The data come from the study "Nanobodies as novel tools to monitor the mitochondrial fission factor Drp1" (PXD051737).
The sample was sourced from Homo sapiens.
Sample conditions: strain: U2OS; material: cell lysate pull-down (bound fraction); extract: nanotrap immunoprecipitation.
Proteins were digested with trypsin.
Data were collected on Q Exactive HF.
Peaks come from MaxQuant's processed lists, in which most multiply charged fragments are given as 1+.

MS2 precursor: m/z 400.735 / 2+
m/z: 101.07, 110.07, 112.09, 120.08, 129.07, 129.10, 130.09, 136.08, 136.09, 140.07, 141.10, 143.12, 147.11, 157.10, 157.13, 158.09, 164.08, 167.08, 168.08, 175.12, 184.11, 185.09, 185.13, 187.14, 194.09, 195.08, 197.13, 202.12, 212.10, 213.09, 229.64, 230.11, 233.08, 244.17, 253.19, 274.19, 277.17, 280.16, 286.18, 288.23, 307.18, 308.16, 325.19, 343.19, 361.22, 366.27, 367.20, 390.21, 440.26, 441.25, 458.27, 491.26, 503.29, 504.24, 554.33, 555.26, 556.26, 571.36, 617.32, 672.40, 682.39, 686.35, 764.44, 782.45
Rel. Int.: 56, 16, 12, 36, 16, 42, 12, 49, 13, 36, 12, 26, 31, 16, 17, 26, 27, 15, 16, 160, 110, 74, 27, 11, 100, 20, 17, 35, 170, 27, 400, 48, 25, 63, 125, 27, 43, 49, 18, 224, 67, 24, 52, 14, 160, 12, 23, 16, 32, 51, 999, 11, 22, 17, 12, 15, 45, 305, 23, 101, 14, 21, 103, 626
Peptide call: QTLPSVR
Confidence: 0.99
Theoretical neutral mass: 799.4552 Da
Intensity explained: 56%
Taxon: Homo sapiens
Order not fixed by the main ion series: none
Peaks accounted for: 458.27: y4; 229.64: y4 2+; 571.36: y5; 212.10: b2-H2O; 361.22: y3; 175.12: y1; 672.40: y6; 185.09: int PS; 101.07: a1; 325.19: b3-H2O; 441.25: y4-NH3; 230.11: b2; 202.12: a2; 440.26: y4-H2O; 213.09: b2-NH3; 274.19: y2; 158.09: y1-NH3; 286.18: y5 2+; 157.10: int PS-CO; 167.08: int PS-H2O; 343.19: b3; 112.09: Imm-R-NH3; 554.33: y5-NH3